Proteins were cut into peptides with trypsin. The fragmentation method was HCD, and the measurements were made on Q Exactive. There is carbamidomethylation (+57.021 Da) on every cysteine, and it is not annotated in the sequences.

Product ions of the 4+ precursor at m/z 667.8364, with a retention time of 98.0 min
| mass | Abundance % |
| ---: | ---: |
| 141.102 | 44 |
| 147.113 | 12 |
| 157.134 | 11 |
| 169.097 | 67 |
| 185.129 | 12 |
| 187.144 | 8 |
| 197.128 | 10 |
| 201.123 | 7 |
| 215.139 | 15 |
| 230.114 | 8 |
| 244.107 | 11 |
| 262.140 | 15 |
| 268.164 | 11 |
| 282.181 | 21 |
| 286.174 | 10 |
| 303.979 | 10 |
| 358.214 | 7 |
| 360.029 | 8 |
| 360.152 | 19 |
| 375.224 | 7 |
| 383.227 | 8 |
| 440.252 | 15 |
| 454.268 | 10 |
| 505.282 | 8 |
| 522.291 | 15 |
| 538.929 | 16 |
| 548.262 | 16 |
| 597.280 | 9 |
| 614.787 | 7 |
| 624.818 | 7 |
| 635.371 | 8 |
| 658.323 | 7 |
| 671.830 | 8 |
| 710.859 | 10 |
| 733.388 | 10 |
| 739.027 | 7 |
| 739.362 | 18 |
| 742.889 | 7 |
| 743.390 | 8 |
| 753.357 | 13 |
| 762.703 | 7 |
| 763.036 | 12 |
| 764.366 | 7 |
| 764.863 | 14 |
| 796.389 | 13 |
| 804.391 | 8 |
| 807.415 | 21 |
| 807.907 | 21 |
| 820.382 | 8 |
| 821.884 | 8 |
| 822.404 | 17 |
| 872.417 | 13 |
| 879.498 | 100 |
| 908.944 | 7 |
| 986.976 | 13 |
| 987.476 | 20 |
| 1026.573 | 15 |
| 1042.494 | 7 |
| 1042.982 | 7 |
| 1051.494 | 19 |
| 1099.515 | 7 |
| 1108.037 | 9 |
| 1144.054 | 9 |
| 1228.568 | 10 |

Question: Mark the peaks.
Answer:
879.50	y7
169.10	b2
141.10	a2
282.18	b3
987.48	y17(2+) M+1
1051.49	y18(2+)
739.36	y19(3+) M+1
548.26	b16(3+)
440.25	y7(2+)
262.14	y2
1026.57	y8
522.29	y4
215.14	internal LT
796.39	y21(3+)
986.98	y17(2+)
753.36	b15(2+)
872.42	y14(2+)
147.11	y1
185.13	internal AL
763.04	y20(3+) M+1
268.16	internal ALT-H2O
157.13	internal AL-CO
454.27	b5
733.39	internal PFLFLD
710.86	y11(2+)
286.17	internal ALT
197.13	internal LT-H2O
597.28	b17(3+)
1108.04	y19(2+)
230.11	internal GTA
187.14	internal LT-CO
635.37	y5
383.23	b4
821.88	b16(2+)
505.28	internal FPFL
739.03	y19(3+)
375.22	y3
762.70	y20(3+)
1042.49	y18-H2O(2+)
358.21	internal PFL
658.32	y17(3+)
1042.98	y18-NH3(2+)
624.82	b13(2+)
1099.52	y19-NH3(2+)

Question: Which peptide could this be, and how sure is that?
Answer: {"PALTAIEGTAHGEPCHFPFLFLDK": "99%"}

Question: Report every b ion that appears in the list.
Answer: b2, b3, b4, b5, b13, b15, b16 and b17.

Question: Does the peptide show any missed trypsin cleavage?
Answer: Zero missed sites.

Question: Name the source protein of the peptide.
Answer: Protein sel-1 homolog 1 (SEL1L, F1MGJ5), residues 113 to 136.

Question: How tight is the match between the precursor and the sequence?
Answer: Referenced to the computed m/z of 667.8362, the error is +0.4 ppm.